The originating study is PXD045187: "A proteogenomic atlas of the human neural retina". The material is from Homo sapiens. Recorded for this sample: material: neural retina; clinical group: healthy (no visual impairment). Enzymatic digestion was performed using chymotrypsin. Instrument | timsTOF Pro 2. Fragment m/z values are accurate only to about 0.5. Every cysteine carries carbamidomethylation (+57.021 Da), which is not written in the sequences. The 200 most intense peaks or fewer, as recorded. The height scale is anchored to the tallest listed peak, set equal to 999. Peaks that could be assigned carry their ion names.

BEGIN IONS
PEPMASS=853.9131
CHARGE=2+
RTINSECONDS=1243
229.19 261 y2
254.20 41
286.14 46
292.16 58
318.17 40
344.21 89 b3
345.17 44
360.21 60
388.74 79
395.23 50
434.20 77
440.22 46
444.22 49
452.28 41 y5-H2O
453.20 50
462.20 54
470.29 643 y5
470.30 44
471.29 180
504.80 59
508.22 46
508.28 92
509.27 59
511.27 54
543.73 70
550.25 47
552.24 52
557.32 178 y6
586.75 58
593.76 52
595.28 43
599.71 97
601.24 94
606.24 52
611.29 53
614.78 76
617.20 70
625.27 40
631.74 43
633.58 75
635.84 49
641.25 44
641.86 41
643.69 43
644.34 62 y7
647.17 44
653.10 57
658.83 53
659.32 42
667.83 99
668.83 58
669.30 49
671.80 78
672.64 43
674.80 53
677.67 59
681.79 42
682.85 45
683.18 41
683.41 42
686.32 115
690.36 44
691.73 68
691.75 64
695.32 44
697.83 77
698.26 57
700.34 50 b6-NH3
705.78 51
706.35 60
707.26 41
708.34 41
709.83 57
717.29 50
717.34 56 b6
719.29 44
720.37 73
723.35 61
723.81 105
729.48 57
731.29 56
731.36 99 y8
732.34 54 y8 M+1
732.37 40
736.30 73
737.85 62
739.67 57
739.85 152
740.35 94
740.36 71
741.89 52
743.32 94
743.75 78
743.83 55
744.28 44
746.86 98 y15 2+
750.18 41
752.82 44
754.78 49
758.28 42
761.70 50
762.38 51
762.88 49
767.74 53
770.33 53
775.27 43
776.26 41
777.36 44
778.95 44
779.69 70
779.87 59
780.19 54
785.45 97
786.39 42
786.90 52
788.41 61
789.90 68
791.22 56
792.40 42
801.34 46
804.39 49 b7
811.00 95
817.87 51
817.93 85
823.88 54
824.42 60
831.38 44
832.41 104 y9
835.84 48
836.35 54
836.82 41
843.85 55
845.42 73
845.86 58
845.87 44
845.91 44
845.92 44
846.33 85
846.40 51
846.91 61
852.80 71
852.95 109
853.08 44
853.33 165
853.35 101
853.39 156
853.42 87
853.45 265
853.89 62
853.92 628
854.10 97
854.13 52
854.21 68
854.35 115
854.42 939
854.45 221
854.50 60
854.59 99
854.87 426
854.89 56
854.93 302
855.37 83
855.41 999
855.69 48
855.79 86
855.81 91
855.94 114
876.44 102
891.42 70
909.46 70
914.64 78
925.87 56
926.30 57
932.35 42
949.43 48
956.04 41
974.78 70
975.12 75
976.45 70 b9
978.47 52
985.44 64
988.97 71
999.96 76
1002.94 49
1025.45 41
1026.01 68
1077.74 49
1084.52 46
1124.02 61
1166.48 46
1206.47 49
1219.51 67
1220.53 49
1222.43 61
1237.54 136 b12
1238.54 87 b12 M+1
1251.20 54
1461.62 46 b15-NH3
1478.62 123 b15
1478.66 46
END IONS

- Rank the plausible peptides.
  TIEMNKSATSSSPGSPL
Reliability: 99%
Runners-up: none found

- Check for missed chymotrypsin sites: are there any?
  Count: 0.

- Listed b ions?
  b3, b6, b7, b9, b12 and b15.